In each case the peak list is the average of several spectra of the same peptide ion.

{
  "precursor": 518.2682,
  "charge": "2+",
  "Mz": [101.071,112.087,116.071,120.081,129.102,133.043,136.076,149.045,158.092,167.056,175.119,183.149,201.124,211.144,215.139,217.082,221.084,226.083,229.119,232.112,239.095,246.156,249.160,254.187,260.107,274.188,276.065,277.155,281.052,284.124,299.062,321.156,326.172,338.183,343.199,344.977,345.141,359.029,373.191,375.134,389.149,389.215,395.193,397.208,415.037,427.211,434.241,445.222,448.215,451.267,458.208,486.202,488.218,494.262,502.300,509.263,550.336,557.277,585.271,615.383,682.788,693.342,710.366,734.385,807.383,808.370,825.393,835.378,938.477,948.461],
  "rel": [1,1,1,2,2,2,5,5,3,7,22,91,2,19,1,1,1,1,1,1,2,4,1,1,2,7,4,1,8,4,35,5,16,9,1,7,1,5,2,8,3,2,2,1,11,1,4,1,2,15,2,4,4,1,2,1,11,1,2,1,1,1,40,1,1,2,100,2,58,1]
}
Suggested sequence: PLDC[+57.0215]VLYR 0.99
Modifications: carbamidomethylation on C4; Bonds covered: 7 of 7; Stretches of unproven order: none
Annotated peaks: 112.09 [imm R-17], 133.04 [imm C(cam)], 136.08 [imm Y], 158.09 [y(1)-17], 175.12 [y(1)], 183.15 [a(2)], 201.12 [int(LD-28)], 211.14 [b(2)], 229.12 [int(LD)], 232.11 [int(C[+57.0215]V-28)], 249.16 [int(LY-28)], 260.11 [int(C[+57.0215]V)], 276.07 [int(DC[+57.0215])], 277.16 [int(LY)], 321.16 [y(2)-17], 326.17 [b(3)], 338.18 [y(2)], 373.19 [int(C[+57.0215]VL)], 375.13 [int(DC[+57.0215]V)], 389.15 [int(LDC[+57.0215])], 434.24 [y(3)-17], 451.27 [y(3)], 458.21 [a(4)], 486.20 [b(4)], 488.22 [int(LDC[+57.0215]V)], 509.26 [p-18^2+], 550.34 [y(4)], 557.28 [a(5)], 585.27 [b(5)], 693.34 [y(5)-17], 710.37 [y(5)], 807.38 [y(6)-18], 808.37 [y(6)-17], 825.39 [y(6)], 938.48 [y(7)]

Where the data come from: The material is from Homo sapiens. Fragmentation = HCD.